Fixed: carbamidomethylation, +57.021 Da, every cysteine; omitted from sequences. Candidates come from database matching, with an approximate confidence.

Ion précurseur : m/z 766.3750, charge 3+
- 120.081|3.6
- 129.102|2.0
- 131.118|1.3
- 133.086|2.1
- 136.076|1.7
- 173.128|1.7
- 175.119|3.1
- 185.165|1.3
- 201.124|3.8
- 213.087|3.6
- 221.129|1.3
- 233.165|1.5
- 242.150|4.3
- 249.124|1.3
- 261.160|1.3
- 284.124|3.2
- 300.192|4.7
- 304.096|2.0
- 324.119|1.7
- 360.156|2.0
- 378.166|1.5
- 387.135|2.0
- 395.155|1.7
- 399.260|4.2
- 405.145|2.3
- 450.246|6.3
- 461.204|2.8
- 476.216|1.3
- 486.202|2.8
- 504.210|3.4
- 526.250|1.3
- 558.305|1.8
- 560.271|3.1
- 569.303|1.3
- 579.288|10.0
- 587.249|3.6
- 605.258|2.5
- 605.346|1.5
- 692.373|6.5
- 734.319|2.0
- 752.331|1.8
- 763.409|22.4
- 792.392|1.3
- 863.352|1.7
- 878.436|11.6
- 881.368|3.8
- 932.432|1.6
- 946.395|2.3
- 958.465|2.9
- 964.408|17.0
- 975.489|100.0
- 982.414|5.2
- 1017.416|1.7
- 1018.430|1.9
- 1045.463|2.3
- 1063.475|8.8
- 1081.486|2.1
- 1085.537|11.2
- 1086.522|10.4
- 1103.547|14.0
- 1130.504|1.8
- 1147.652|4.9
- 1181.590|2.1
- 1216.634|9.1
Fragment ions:
m/z 175.119: y1 +R
m/z 450.246: y3 +FQ
m/z 579.288: y4 +E
m/z 692.373: y5 +L
m/z 763.409: y6 +A
m/z 878.436: y7 +D
m/z 975.489: y8 +P
m/z 1103.547: y9 +Q
m/z 1216.634: y10 +I
m/z 304.096: b3 +MGD
m/z 405.145: b4 +T
m/z 504.210: b5 +V
m/z 605.258: b6 +T
m/z 752.331: b7 +F
m/z 881.368: b8 +E
m/z 982.414: b9 +T
m/z 1081.486: b10 +V
m/z 958.465: y8-NH3
m/z 1085.537: y9-H2O
m/z 1086.522: y9-NH3
m/z 387.135: b4-H2O
m/z 486.202: b5-H2O
m/z 587.249: b6-H2O
m/z 734.319: b7-H2O
m/z 863.352: b8-H2O
m/z 964.408: b9-H2O
m/z 1063.475: b10-H2O
m/z 476.216: a5
m/z 173.128: internal-TV-CO
m/z 201.124: internal-TV
m/z 213.087: internal-PD
m/z 221.129: internal-TF-CO
m/z 242.150: internal-IQ
m/z 249.124: internal-TF
m/z 284.124: internal-PDA
m/z 360.156: internal-TFE-H2O
m/z 378.166: internal-TFE
m/z 526.250: internal-PDALE
m/z 120.081: imm F
Ranking: {"MGDTVTFETVIQPDALEFQR": "99%"}
Modified residues: none; Calculated mass: 2296.1045 Da; Precursor error: -0.6 ppm; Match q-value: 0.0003; Order taken from the database: M1-D3, F18-Q19

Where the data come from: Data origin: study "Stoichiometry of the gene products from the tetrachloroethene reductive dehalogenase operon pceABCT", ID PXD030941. Proteins were cut into peptides with trypsin. Run on Orbitrap Exploris 480.